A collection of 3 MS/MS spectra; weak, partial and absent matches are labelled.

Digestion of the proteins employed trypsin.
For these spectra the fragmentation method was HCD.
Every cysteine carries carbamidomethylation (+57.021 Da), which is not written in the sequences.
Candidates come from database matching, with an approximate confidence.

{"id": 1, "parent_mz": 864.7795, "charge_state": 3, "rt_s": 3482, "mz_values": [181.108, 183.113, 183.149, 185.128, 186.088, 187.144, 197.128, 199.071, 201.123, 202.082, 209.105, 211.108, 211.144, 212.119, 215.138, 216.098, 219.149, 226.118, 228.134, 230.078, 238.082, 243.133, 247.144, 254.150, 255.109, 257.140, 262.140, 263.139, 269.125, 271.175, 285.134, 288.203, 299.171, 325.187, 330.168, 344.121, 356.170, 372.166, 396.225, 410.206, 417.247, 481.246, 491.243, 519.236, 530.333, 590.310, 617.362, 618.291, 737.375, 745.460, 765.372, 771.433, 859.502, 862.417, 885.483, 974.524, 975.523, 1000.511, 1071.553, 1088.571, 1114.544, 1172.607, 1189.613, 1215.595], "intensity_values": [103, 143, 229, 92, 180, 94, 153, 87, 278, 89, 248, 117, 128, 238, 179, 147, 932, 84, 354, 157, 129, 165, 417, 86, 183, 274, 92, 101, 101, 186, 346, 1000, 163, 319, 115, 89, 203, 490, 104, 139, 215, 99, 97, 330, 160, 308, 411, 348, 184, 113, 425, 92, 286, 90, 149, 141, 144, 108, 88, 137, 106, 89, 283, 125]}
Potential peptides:
1. FVYAHFPINASITNSNTAIEIRN (prob. 0.55)
Assigned peaks:
247.144 → b_2 +FV
410.206 → b_3 +Y
481.246 → b_4 +A
618.291 → b_5 +H
765.372 → b_6 +F
862.417 → b_7 +P
975.523 → b_8 +I
257.140 → y_4-H2O²⁺
1000.511 → y_9-NH3
1114.544 → y_10-NH3
1215.595 → y_11-NH3
1071.553 → b_9-H2O
219.149 → a_2
590.310 → a_5
737.375 → a_6
299.171 → internal-INA
325.187 → internal-PIN
356.170 → internal-AHF
372.166 → internal-YAH
396.225 → internal-PINA
519.236 → internal-YAHF

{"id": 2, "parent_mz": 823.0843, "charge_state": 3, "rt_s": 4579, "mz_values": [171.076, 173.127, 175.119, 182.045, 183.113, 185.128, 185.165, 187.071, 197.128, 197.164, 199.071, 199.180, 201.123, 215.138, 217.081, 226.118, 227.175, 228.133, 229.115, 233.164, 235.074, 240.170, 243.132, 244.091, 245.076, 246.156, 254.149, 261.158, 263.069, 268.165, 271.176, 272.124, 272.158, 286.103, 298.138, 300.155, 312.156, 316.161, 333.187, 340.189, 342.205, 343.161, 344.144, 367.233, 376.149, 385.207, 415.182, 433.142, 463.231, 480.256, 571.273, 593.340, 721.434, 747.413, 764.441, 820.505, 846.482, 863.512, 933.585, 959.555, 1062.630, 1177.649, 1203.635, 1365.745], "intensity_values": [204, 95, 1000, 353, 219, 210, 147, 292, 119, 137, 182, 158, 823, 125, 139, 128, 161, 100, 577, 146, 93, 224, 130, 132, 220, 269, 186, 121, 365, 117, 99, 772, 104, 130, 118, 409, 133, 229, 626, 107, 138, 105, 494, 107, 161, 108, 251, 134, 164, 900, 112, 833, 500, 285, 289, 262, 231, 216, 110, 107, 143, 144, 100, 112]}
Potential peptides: no confident match

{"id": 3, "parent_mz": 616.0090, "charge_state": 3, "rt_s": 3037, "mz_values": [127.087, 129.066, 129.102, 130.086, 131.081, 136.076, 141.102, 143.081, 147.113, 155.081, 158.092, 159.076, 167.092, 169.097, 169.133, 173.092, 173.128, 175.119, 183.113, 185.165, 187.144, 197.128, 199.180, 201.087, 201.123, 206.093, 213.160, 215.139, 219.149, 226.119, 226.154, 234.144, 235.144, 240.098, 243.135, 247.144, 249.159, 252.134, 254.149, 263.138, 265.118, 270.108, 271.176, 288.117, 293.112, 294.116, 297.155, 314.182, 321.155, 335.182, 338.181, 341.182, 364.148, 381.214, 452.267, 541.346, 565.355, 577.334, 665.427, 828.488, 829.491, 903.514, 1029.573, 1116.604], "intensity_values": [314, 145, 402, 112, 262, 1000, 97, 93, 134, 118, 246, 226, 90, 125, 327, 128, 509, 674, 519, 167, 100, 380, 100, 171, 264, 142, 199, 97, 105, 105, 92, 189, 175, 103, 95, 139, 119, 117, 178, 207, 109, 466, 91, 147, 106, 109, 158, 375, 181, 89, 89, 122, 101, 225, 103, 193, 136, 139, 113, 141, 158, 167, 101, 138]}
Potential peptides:
1. AAK(+43.01)VLEQLSGQTPVFSK (prob. 0.40)
Assigned peaks:
147.113 → y_1 +K
234.144 → y_2 +S
381.214 → y_3 +F
577.334 → y_5 +PV
143.081 → b_2 +AA
314.182 → b_3 +K(+43.01)
129.102 → y_1-H2O
130.086 → y_1-NH3
297.155 → b_3-NH3